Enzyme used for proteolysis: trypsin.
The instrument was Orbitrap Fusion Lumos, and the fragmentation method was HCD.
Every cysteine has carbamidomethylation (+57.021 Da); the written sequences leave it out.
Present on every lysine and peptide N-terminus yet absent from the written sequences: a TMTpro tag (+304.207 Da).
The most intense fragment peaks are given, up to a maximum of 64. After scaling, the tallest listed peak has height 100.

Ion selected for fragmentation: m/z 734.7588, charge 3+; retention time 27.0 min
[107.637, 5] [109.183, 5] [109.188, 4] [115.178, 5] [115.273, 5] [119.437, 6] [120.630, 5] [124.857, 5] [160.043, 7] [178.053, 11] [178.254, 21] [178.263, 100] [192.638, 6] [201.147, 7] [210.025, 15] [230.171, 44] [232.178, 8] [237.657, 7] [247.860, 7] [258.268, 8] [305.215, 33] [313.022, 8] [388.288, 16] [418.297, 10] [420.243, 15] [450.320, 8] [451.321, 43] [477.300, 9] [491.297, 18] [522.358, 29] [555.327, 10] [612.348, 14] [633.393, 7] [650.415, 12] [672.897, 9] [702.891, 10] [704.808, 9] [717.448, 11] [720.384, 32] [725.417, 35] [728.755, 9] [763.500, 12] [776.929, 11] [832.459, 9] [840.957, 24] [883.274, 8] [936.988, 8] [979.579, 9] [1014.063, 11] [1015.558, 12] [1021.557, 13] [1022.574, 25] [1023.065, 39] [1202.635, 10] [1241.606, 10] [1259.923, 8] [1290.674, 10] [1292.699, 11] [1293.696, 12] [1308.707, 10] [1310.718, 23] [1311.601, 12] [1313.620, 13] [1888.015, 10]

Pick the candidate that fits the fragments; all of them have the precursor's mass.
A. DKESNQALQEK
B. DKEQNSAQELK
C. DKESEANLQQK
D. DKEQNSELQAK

Choice D, DKEQNSELQAK.

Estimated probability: 99%
Ions assigned:
- 305.215: cleaved tag
- 420.243: b1
- 451.321: y1
- 491.297: b3++
- 522.358: y2
- 555.327: b4++
- 612.348: b5++
- 633.393: y3-NH3
- 650.415: y3
- 720.384: b7++
- 728.755: prec-H2O+++
- 763.500: y4
- 776.929: b8++
- 840.957: b9++
- 979.579: y6
- 1293.696: b6-NH3
- 1310.718: b6